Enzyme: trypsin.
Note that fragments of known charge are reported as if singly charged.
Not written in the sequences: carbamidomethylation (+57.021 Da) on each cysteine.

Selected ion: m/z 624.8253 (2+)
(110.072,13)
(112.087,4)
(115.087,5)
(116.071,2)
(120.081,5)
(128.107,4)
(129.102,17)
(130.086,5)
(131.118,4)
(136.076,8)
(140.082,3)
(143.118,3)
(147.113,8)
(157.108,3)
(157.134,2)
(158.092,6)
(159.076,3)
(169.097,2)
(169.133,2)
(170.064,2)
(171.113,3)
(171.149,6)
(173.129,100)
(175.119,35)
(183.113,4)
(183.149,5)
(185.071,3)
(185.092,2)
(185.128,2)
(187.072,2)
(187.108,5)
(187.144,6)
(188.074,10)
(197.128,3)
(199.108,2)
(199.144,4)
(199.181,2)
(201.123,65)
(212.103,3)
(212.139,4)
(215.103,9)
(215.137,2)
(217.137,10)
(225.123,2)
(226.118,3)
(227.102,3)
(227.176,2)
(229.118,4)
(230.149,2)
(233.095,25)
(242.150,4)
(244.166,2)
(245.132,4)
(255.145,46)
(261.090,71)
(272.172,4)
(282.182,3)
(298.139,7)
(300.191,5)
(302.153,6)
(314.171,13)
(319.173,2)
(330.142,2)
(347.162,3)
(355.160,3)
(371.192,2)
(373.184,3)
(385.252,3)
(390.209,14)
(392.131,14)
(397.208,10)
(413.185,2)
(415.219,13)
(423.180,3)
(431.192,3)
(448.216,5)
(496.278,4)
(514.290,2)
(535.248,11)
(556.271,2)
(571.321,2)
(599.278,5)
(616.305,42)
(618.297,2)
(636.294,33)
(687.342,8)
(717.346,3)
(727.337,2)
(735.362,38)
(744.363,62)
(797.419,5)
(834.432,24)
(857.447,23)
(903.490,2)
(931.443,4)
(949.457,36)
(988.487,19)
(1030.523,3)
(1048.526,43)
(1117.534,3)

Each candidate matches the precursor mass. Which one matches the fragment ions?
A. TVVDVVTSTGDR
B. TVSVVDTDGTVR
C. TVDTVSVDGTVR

A. How many b and y ions does each candidate match? 12 for A, 3 for B and 3 for C.

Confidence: 99%
Assigned peaks:
| m/z | ion |
|---|---|
| 112.087 | immonium R-NH3 |
| 157.108 | y1-H2O |
| 158.092 | y1-NH3 |
| 159.076 | int TG |
| 171.149 | int VV-CO |
| 173.129 | a2 |
| 175.119 | y1 |
| 183.113 | b2-H2O |
| 187.108 | int VD-CO |
| 199.144 | int VV |
| 201.123 | b2 |
| 215.103 | int VD |
| 282.182 | b3-H2O |
| 300.191 | b3 |
| 314.171 | int VVD |
| 330.142 | y3-NH3 |
| 397.208 | b4-H2O |
| 415.219 | b4 |
| 431.192 | y4-NH3 |
| 448.216 | y4 |
| 496.278 | b5-H2O |
| 514.290 | b5 |
| 535.248 | y5 |
| 636.294 | y6 |
| 717.346 | y7-H2O |
| 735.362 | y7 |
| 834.432 | y8 |
| 931.443 | y9-H2O |
| 949.457 | y9 |
| 1030.523 | y10-H2O |
| 1048.526 | y10 |